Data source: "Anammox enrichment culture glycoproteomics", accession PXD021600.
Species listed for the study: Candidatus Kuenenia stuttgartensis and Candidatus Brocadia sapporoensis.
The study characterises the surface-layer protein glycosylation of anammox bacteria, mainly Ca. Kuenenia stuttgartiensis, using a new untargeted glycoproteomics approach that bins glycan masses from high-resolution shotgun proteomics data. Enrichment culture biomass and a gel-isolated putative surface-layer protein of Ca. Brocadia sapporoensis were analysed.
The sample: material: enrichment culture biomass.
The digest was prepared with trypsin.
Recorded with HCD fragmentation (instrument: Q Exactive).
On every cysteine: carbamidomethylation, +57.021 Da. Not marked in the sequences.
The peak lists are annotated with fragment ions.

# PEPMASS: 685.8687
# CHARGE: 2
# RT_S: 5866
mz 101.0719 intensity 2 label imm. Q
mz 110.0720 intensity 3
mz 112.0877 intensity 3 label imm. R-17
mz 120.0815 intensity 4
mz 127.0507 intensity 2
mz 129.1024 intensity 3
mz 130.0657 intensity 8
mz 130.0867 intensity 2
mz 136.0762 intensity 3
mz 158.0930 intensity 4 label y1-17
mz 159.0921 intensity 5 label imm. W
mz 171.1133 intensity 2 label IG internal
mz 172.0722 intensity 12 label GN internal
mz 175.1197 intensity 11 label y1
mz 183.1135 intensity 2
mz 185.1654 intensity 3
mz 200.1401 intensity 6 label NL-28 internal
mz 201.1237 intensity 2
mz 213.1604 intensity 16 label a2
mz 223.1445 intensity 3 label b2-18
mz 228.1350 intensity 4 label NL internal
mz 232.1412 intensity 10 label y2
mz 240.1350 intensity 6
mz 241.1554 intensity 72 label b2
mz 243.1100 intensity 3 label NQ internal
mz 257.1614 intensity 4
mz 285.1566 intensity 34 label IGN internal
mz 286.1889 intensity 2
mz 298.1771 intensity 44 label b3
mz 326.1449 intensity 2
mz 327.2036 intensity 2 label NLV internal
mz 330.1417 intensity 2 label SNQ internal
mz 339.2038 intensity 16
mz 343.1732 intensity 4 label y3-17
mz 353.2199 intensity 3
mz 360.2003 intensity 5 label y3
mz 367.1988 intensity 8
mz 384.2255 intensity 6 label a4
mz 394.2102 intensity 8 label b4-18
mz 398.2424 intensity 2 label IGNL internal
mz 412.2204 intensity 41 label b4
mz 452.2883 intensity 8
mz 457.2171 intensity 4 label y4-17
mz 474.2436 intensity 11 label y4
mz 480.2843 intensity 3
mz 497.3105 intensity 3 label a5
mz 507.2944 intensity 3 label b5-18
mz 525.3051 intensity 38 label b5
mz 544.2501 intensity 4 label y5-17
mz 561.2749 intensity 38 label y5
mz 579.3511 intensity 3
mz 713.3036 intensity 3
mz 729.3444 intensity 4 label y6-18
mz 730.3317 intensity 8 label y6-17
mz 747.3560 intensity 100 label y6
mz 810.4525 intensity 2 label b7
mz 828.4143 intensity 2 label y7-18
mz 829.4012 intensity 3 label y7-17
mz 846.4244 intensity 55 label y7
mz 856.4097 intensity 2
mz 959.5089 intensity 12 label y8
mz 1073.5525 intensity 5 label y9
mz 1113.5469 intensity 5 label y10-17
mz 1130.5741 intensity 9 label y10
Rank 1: (+27.99)-VIGNLVWSNQGR
Confidence in the match: highly likely, 90%
Mods: formylation on the N-terminus
Error: +9.2 ppm
Share of listed intensity explained: 87%
Backbone bonds with an ion: 10 of 11
Measured neutral mass: 1369.723 Da
Residues whose order the peaks leave open: V1-I2